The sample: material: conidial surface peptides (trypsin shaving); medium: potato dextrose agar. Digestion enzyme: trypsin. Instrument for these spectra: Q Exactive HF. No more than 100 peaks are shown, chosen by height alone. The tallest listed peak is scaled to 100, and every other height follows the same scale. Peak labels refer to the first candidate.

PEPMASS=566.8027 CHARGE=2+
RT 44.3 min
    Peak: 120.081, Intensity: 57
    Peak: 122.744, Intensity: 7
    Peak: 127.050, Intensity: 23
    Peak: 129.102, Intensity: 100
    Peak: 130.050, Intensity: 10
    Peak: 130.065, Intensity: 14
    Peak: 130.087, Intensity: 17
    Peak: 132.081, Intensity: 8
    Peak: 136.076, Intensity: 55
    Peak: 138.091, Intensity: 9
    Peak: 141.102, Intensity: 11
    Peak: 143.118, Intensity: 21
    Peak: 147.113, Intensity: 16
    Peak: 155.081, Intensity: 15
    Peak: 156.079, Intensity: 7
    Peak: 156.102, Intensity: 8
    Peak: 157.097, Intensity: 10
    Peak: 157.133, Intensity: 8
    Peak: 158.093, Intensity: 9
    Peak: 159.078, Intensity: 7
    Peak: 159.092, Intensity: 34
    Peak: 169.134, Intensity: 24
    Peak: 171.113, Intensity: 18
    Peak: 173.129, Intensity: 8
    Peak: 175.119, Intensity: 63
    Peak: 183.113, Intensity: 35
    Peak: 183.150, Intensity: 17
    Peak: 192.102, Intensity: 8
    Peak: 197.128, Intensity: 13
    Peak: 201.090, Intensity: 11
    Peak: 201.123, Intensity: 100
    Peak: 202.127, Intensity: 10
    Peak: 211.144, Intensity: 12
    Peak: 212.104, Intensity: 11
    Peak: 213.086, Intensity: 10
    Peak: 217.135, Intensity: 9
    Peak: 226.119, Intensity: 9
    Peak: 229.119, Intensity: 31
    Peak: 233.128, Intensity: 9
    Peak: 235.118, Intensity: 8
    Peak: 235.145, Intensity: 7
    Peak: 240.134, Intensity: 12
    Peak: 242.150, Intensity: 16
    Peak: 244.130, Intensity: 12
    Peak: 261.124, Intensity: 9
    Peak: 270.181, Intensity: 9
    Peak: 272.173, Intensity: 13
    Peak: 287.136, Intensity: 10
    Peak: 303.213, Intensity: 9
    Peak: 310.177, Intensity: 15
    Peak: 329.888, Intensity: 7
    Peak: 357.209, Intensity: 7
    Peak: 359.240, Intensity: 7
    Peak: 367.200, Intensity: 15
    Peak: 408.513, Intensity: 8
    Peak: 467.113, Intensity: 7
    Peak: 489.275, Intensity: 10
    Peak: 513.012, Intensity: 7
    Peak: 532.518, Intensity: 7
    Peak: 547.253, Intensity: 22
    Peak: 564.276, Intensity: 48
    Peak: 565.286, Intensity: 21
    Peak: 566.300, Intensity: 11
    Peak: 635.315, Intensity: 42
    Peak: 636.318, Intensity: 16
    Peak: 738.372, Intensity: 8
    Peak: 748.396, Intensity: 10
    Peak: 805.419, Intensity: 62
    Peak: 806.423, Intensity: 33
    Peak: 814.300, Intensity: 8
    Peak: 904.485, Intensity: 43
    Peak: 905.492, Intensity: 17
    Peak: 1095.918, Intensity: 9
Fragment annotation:
mz,ion
175.119,y1 +R
564.276,y4 +PYE
635.315,y5 +A
748.396,y6 +L
805.419,y7 +G
904.485,y8 +V
229.119,b2 +EV
158.093,y1-NH3
287.136,y2-NH3
547.253,y4-NH3
310.177,b3-H2O
367.200,b4-H2O
201.123,a2
129.102,int. VG-CO
143.118,int. GL-CO
157.097,int. VG
171.113,int. GL
233.128,int. PY-CO
242.150,int. GLA
261.124,int. PY
270.181,int. VGL
136.076,imm Y
202.127,a2 iso1
636.318,y5 iso1
806.423,y7 iso1
905.492,y8 iso1
Assignment: EVVGLAPYER (firm)
Mods: none; Monoisotopic mass: 1131.5924 Da; Error: -1.4 ppm; Explained intensity: 57%; Precursor neutral mass: 1131.591 Da; Residues whose order the peaks leave open: E1-V2, P7-E9